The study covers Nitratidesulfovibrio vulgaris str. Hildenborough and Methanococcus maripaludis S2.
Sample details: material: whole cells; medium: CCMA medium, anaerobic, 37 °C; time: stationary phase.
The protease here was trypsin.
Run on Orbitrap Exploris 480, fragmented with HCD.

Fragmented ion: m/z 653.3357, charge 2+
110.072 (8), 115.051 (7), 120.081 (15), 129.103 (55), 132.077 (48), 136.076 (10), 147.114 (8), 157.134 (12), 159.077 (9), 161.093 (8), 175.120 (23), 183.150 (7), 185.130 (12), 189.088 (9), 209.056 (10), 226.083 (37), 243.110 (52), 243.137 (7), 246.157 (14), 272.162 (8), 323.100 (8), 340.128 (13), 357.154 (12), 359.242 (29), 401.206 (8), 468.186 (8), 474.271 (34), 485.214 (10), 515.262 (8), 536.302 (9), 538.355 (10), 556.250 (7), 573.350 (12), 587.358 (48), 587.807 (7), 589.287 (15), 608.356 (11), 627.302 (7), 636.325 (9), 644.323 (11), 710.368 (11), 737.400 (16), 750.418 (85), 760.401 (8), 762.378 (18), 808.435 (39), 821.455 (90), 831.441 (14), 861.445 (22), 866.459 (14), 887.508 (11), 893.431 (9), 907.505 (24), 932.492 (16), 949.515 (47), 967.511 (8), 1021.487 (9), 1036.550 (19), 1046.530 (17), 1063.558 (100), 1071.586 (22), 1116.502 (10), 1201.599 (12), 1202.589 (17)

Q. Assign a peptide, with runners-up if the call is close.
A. NQNQAYLDIAR (0.99)

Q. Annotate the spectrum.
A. 136.076 = immonium Y; 157.134 = int IA-CO; 175.120 = y1; 185.130 = int IA; 226.083 = b2-NH3; 243.110 = b2; 246.157 = y2; 340.128 = b3-NH3; 357.154 = b3; 359.242 = y3; 468.186 = b4-NH3; 474.271 = y4; 485.214 = b4; 556.250 = b5; 587.358 = y5; 644.323 = p-H2O²⁺; 750.418 = y6; 821.455 = y7; 932.492 = y8-NH3; 949.515 = y8; 1046.530 = y9-NH3; 1063.558 = y9
Probably mixed in: IKQIEAGFPIVSENERK, charge 3, m/z 653.37; its peaks: 147.114 = y1; 762.378 = y6; 861.445 = y7; 887.508 = b8; 1071.586 = y9